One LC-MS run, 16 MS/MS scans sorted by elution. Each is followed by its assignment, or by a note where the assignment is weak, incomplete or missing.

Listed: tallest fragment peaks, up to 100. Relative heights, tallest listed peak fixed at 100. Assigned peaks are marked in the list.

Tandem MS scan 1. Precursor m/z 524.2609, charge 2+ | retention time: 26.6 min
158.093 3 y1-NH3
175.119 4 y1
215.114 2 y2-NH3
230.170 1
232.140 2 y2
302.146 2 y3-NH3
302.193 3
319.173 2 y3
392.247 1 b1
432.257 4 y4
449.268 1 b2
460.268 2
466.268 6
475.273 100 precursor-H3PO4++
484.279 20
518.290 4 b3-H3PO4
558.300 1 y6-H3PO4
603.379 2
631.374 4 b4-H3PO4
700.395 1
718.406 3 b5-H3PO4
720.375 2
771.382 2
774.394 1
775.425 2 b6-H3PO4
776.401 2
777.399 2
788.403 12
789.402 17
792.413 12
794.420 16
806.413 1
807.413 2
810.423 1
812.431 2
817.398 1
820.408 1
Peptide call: (+304.21)-SGS(+79.97)LSGR
Certainty: 99%

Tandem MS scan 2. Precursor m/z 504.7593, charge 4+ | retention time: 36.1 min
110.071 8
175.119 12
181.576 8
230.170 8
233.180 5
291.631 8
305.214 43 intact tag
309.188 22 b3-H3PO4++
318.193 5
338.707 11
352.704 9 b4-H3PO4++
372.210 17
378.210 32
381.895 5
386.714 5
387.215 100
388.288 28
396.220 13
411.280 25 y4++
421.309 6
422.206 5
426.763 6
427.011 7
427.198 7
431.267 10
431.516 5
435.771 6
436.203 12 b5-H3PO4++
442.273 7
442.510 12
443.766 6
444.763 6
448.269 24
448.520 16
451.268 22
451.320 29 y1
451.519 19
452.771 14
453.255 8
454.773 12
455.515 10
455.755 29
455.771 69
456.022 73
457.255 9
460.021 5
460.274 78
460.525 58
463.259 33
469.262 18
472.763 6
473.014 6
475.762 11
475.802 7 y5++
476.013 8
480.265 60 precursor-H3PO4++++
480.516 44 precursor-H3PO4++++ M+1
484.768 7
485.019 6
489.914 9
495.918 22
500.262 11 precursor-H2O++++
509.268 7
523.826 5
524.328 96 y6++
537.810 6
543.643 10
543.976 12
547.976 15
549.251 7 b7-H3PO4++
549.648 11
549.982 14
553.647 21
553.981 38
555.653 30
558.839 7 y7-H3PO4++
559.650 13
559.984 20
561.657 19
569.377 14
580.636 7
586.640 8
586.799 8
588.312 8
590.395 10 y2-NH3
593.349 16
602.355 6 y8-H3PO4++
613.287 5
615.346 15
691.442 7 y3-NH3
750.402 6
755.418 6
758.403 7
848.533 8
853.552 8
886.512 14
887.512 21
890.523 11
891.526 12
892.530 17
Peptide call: (+304.21)-SS(+79.97)RSS(+79.97)PELTRK(+304.21)
Certainty: 45%
Not ruled out: (+304.21)-S(+79.97)SRSS(+79.97)PELTRK(+304.21) - 45%; (+304.21)-SSRS(+79.97)S(+79.97)PELTRK(+304.21) - 5%
These differ only in where the modification sits.

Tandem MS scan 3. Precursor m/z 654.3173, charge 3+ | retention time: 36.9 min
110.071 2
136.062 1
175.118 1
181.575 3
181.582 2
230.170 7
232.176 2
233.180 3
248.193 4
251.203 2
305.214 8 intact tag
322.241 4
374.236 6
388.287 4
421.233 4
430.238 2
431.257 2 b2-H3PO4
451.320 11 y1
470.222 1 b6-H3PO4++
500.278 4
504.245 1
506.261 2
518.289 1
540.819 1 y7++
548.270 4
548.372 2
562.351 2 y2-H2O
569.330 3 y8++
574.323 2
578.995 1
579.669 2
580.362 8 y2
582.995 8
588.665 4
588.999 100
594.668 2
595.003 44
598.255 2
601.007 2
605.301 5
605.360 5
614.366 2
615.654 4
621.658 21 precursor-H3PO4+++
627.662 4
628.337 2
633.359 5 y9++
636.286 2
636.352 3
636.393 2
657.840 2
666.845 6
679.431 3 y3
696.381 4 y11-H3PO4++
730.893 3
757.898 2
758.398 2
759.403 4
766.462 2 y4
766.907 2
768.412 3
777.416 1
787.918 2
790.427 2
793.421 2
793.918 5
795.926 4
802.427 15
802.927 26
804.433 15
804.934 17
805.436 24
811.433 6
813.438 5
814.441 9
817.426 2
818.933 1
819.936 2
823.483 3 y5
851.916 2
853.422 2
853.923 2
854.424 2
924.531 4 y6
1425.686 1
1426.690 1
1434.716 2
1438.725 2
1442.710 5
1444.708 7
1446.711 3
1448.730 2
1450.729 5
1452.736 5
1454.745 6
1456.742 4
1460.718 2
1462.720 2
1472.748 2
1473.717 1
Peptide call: (+304.21)-S(+79.97)GS(+79.97)QGRTGSVEK(+304.21)
Certainty: 90%

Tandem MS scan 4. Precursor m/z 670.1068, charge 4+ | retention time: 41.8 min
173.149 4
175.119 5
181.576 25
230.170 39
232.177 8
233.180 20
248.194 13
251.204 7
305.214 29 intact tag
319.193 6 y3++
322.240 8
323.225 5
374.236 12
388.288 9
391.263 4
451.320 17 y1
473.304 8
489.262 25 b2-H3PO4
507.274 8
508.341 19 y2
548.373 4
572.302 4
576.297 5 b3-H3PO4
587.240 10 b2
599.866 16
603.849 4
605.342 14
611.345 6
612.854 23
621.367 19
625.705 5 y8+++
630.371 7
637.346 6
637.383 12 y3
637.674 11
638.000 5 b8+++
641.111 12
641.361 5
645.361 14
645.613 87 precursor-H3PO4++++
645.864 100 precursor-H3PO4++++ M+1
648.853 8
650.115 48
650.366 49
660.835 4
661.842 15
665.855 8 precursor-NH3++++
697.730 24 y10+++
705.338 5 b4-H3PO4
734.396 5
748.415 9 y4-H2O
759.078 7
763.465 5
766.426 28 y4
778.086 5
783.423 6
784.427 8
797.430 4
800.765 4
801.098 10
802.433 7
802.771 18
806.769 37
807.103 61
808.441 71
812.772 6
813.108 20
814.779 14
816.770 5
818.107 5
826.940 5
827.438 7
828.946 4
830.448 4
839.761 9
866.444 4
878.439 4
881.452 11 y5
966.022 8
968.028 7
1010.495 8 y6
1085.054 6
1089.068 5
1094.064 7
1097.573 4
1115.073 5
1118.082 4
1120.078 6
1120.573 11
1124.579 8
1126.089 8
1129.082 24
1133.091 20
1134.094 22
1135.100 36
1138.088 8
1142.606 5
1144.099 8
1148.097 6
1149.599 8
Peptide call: (+304.21)-S(+79.97)DSEK(+304.21)K(+304.21)EDEEGK(+304.21)
Certainty: 70%
Not ruled out: (+304.21)-SDS(+79.97)EK(+304.21)K(+304.21)EDEEGK(+304.21) - 25%
These differ only in where the modification sits.

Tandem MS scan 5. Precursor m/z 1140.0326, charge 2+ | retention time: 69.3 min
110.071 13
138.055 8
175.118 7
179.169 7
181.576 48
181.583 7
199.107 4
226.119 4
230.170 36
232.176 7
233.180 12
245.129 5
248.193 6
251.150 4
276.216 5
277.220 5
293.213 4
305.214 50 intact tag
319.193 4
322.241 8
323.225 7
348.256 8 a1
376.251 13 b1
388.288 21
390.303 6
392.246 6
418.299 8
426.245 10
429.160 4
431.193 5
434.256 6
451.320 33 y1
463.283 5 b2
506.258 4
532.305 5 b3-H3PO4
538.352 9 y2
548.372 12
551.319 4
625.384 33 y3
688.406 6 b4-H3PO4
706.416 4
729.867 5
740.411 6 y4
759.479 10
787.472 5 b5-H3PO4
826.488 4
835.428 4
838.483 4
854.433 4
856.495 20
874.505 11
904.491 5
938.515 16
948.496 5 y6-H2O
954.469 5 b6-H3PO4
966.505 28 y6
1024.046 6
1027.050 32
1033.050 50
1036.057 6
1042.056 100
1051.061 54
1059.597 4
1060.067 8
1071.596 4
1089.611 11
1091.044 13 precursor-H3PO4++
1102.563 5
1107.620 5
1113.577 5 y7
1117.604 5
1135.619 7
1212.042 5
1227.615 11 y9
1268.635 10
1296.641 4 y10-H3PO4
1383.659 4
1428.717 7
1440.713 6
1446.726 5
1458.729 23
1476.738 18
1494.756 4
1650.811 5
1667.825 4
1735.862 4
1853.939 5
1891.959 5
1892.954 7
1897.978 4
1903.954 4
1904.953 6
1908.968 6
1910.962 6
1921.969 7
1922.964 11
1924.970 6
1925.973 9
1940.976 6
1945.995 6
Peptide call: (+304.21)-ASS(+79.97)RVS(+79.97)GGFPEDSSK(+304.21)
Certainty: 95%

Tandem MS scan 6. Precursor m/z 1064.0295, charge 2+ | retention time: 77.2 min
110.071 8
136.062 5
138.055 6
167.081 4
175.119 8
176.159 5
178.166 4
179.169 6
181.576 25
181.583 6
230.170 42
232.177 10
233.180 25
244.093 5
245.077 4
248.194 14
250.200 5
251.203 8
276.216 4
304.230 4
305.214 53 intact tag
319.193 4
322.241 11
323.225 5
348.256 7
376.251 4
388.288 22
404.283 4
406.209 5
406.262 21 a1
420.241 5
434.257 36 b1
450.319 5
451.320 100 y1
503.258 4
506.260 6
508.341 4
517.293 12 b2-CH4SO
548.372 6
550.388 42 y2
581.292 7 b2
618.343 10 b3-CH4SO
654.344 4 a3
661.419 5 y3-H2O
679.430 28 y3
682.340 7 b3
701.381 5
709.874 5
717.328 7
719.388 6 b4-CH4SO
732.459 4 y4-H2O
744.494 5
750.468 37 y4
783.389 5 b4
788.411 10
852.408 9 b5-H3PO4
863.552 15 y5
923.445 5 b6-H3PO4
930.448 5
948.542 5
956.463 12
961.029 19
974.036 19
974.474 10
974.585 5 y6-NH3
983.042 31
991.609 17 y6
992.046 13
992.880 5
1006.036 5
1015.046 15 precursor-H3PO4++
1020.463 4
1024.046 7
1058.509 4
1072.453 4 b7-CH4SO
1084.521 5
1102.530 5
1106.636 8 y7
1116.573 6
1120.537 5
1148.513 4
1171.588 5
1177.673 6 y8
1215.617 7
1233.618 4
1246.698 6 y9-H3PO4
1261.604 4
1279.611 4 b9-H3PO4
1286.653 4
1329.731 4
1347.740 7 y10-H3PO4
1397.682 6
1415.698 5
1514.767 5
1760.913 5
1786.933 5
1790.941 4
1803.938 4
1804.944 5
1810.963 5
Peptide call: (+304.21)-EM(+15.99)TTS(+79.97)ADQIAEVK(+304.21)
Certainty: 98%

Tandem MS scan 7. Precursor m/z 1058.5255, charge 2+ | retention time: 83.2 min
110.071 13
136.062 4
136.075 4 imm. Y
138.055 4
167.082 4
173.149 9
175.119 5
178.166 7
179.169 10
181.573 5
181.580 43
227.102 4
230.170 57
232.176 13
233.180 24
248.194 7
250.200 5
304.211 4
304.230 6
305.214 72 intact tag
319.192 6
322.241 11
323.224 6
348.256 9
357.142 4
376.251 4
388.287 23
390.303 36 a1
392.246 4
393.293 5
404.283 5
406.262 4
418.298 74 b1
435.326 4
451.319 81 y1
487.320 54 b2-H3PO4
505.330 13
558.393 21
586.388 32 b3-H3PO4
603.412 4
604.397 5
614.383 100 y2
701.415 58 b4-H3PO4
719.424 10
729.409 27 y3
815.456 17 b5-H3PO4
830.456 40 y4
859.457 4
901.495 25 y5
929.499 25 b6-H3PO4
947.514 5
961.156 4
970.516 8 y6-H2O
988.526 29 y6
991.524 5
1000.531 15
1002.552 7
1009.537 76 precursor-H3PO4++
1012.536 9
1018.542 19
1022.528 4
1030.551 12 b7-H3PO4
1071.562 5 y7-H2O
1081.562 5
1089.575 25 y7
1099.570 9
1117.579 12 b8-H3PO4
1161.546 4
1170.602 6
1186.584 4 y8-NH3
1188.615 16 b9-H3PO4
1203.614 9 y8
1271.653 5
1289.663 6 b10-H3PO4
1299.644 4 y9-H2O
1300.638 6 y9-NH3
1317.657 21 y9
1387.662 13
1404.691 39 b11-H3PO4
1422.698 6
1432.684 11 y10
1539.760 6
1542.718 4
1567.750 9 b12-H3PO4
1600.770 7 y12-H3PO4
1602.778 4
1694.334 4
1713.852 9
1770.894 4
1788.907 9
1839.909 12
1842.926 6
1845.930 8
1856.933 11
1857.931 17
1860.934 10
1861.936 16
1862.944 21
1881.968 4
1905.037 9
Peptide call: (+304.21)-LS(+79.97)VDNNTSATDYK(+304.21)
Certainty: 99%

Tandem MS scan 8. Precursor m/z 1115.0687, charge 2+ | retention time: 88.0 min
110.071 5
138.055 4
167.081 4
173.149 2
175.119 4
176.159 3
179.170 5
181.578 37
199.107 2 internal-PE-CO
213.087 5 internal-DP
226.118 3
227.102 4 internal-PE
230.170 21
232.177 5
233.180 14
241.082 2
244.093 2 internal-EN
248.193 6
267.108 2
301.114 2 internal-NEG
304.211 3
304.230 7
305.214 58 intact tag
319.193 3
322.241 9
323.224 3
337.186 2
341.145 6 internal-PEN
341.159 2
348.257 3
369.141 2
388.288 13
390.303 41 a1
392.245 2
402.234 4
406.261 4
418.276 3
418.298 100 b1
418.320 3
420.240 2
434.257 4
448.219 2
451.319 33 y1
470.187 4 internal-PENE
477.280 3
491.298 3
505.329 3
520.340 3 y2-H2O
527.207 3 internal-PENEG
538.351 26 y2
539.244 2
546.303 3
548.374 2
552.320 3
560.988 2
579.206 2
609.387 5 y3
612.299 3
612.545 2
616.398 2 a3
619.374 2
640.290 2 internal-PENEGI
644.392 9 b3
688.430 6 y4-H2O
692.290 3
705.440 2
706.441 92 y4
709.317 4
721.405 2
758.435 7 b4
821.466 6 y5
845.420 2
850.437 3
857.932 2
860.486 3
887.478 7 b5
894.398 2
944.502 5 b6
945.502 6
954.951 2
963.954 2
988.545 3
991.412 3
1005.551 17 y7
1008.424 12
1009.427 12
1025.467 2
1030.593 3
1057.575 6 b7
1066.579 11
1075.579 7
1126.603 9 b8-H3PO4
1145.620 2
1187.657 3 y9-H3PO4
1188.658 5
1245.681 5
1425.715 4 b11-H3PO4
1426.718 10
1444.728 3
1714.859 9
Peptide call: (+304.21)-LPENEGIS(+79.97)PSDPASK(+304.21)
Certainty: 99%

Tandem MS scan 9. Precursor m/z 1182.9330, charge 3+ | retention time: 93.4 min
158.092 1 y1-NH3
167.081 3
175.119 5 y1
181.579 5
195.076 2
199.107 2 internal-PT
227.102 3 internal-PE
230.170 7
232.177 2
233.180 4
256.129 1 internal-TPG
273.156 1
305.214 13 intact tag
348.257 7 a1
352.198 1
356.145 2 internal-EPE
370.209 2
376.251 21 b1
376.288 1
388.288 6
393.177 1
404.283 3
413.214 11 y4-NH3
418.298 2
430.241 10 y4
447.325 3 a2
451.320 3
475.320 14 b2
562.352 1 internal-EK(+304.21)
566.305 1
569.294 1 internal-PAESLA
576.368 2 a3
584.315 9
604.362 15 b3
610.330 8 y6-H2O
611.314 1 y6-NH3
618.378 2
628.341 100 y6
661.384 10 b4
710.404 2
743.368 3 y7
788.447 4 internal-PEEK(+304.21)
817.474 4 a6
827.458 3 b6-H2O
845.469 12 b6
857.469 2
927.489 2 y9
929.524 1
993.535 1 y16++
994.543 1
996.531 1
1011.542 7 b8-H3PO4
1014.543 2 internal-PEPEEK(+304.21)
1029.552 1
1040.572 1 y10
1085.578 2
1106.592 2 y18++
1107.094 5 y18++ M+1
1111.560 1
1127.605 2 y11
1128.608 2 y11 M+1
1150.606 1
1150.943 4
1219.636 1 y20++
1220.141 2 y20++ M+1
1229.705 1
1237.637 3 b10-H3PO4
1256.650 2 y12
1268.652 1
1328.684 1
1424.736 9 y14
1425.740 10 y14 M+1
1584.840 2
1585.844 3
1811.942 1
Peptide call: (+304.21)-AVEGPSPS(+79.97)PEPEEK(+304.21)PAESLAIDPTPGTR
Certainty: 98%

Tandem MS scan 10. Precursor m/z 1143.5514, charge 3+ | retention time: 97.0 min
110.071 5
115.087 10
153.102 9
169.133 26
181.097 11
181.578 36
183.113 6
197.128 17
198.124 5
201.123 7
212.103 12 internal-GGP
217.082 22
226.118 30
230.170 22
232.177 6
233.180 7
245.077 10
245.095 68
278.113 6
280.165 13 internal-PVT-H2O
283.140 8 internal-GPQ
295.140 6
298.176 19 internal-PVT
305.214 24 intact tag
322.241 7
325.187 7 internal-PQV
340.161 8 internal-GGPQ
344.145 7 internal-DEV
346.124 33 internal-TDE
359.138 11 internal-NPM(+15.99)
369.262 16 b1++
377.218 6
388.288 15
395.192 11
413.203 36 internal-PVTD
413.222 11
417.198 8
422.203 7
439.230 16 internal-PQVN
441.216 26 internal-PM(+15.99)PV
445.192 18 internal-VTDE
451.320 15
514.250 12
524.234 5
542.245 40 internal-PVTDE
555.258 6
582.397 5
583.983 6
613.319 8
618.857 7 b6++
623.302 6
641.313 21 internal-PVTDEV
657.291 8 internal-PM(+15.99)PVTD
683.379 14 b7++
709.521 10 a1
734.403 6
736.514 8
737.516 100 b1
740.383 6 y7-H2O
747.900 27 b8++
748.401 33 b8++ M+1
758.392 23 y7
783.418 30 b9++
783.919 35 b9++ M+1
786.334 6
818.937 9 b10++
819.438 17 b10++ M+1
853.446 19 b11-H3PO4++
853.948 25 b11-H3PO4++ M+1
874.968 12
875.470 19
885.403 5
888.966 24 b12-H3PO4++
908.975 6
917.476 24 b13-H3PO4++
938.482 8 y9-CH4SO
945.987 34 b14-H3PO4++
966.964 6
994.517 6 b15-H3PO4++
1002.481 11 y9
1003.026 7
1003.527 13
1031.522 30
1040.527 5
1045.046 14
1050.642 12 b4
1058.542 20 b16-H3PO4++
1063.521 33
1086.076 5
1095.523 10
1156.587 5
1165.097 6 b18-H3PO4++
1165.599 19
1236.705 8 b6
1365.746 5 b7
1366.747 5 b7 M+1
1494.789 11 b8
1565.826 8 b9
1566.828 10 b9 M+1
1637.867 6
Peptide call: (+304.21)-K(+304.21)PSEGEEEAAS(+79.97)AGGPQVNPM(+15.99)PVTDEVV
Certainty: 99%

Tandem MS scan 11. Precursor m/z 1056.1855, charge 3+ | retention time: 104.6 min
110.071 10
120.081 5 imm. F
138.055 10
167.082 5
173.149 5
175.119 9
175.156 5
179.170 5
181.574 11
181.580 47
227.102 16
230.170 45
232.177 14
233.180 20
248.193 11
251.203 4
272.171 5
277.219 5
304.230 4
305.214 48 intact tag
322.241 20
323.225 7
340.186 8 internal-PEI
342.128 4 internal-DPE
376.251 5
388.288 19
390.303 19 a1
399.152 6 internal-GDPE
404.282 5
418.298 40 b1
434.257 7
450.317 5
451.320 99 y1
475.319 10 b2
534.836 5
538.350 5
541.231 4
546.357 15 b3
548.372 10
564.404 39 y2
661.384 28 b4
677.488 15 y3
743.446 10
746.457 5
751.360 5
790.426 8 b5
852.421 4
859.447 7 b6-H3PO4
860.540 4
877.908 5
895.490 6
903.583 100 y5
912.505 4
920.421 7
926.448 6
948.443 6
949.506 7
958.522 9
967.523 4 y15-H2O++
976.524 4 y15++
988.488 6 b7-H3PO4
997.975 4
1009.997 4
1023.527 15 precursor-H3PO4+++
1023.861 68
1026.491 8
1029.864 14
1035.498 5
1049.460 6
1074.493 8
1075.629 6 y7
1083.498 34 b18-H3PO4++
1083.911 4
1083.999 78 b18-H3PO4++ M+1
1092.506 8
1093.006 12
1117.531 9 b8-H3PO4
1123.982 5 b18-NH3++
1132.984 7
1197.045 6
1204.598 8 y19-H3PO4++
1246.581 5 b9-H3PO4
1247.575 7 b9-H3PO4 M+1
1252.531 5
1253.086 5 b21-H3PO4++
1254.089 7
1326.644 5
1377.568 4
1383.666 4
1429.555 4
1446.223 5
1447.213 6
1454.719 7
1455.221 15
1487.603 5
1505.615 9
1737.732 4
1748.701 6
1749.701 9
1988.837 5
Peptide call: (+304.21)-LGADES(+79.97)EEEGRSFSNVGDPEIIK(+304.21)
Certainty: 99%

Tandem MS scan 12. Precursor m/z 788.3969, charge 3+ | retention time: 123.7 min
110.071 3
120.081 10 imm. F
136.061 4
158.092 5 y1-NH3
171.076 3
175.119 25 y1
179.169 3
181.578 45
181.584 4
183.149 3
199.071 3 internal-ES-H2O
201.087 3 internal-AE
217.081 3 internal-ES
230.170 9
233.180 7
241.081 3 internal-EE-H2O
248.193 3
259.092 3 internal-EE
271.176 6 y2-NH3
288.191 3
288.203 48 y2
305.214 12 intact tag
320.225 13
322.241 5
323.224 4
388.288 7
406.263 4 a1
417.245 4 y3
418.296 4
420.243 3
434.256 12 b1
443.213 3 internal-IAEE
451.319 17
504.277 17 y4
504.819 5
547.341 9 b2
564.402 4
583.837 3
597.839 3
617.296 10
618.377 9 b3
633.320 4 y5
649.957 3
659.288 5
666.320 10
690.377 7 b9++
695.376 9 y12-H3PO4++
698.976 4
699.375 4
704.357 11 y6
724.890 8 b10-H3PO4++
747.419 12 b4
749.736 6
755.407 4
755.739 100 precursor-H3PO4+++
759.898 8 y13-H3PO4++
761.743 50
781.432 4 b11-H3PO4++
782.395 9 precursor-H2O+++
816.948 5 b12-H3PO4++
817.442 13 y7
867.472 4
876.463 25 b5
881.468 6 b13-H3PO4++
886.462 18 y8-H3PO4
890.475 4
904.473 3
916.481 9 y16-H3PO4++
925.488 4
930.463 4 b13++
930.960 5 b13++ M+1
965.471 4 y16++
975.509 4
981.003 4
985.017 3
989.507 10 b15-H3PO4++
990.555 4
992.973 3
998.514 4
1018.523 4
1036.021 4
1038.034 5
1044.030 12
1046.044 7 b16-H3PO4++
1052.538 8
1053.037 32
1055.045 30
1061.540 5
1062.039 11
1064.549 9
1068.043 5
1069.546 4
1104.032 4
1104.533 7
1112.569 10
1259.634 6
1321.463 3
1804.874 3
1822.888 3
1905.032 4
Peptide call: (+304.21)-EIAEELFSRS(+79.97)LAESELR
Certainty: 85%
Not ruled out: (+304.21)-EIAEELFS(+79.97)RSLAESELR - 15%
These differ only in where the modification sits.

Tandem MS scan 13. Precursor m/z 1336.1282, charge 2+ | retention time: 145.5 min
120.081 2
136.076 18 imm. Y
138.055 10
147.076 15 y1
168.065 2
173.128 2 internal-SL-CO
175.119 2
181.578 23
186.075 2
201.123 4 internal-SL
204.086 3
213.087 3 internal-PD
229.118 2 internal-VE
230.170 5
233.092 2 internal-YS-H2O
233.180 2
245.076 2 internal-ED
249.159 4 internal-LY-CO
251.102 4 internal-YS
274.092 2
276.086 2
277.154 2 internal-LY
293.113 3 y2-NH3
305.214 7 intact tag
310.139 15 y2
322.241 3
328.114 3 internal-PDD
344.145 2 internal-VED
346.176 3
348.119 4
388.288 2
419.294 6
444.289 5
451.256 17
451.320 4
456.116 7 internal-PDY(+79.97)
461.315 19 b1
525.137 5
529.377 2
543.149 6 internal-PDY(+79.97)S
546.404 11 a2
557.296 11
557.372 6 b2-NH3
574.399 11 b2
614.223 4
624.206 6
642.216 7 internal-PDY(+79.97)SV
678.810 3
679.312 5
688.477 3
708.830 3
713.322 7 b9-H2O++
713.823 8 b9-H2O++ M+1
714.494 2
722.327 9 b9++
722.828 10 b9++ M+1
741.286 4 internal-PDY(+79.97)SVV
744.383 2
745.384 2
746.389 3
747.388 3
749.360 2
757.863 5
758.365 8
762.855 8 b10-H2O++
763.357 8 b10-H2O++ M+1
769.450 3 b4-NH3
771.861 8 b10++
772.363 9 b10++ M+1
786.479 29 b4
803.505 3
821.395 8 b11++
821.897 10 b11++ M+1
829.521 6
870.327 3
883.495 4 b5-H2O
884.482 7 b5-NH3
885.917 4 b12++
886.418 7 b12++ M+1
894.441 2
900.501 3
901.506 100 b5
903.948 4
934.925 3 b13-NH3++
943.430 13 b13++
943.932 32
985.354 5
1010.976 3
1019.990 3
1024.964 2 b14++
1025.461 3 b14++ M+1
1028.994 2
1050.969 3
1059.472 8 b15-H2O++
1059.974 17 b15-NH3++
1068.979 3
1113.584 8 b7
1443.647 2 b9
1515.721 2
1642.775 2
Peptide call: (+304.21)-RIPDDPDY(+79.97)SVVEDYSLLYQ
Certainty: 95%

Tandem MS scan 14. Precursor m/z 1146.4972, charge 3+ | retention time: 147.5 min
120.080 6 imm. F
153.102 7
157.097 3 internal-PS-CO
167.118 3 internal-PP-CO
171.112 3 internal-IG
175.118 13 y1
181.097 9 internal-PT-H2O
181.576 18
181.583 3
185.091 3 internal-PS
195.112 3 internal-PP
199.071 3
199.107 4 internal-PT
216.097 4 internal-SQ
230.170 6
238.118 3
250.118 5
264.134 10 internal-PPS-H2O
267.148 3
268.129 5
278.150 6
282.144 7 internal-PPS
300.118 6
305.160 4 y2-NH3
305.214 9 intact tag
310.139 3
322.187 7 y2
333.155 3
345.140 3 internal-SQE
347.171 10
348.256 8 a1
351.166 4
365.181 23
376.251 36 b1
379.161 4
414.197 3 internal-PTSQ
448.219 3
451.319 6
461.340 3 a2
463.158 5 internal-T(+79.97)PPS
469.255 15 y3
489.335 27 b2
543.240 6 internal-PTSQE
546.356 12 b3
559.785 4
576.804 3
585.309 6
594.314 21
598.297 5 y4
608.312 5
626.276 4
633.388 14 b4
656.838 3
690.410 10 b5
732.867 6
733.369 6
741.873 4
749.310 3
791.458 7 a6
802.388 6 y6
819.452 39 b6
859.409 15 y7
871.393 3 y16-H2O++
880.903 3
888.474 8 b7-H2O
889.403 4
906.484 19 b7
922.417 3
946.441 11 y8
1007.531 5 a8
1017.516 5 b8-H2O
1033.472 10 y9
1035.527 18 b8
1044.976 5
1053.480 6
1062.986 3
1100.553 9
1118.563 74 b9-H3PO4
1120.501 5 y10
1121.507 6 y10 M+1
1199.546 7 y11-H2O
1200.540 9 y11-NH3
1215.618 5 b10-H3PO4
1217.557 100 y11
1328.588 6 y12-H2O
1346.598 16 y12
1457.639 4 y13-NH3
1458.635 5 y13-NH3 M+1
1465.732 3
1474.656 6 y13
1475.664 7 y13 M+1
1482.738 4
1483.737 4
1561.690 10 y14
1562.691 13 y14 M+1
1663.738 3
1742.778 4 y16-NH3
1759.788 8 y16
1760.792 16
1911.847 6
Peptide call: (+304.21)-AIGSGESET(+79.97)PPST(+79.97)PTSQEPSSSGGFEFFR
Certainty: 60%
Not ruled out: (+304.21)-AIGSGESET(+79.97)PPS(+79.97)TPTSQEPSSSGGFEFFR - 30%
These differ only in where the modification sits.

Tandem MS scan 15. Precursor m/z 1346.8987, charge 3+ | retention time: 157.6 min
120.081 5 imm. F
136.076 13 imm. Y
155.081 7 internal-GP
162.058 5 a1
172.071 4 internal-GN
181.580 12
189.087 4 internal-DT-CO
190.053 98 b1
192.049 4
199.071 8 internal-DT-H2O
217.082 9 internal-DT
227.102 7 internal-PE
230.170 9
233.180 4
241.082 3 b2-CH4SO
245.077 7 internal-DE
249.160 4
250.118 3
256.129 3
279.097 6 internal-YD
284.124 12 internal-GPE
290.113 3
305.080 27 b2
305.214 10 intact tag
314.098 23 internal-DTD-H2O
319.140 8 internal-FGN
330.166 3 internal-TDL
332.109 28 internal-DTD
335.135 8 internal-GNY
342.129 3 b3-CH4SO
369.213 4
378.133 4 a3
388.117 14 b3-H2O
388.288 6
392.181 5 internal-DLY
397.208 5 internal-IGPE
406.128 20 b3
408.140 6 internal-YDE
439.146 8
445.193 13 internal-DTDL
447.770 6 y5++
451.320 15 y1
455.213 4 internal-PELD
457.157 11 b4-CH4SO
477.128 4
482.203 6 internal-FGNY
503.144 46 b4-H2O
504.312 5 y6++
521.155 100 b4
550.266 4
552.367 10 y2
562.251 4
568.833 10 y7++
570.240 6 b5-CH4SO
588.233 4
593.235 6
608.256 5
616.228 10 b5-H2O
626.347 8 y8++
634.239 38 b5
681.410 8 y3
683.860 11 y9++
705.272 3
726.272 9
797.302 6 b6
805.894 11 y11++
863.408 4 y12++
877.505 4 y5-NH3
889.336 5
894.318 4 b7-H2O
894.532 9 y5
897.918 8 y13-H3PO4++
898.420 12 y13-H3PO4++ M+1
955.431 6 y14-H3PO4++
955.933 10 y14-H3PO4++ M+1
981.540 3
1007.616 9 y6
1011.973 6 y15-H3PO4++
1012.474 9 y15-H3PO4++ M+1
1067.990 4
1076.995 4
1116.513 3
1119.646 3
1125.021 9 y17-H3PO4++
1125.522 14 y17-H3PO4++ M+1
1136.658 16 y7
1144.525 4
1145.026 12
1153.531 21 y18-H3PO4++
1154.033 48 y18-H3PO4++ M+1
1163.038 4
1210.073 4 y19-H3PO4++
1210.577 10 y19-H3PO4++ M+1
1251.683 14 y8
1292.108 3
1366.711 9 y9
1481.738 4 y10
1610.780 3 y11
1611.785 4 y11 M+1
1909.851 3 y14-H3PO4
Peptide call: (+42.01)-M(+15.99)DTDLYDEFGNYIGPELDS(+79.97)DEDDDELGRETK(+304.21)
Certainty: 99%

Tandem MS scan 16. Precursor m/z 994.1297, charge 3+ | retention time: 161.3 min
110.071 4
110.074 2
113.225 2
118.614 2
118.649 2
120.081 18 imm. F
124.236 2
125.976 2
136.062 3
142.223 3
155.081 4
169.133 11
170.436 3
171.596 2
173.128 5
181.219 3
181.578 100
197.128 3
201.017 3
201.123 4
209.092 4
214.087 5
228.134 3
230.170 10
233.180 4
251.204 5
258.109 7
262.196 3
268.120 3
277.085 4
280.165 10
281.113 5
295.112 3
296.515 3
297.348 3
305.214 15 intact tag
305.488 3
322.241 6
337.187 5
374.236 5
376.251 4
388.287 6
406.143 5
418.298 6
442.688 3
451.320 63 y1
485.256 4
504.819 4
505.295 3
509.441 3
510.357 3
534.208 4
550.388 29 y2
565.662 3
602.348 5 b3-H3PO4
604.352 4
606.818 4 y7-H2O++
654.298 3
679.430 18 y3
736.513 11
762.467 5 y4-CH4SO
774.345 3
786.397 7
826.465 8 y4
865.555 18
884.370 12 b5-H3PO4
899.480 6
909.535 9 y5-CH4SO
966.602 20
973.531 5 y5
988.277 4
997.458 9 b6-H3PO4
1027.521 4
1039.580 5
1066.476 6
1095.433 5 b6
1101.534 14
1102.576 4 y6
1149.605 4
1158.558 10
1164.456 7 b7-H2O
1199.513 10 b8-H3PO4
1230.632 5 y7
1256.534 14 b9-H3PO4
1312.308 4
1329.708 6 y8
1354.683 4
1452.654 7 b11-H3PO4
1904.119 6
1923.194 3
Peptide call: (+304.21)-S(+79.97)LDS(+79.97)DLSDGPVTVQEFM(+15.99)EVK(+304.21)
Certainty: 99%

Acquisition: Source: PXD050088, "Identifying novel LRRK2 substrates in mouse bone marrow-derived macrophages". The origin of the sample is Mus musculus. Recorded for this sample: material: bone marrow-derived macrophages. Enzymatic digestion was performed using trypsin. MS2 spectra: HCD, acquired on Orbitrap Eclipse.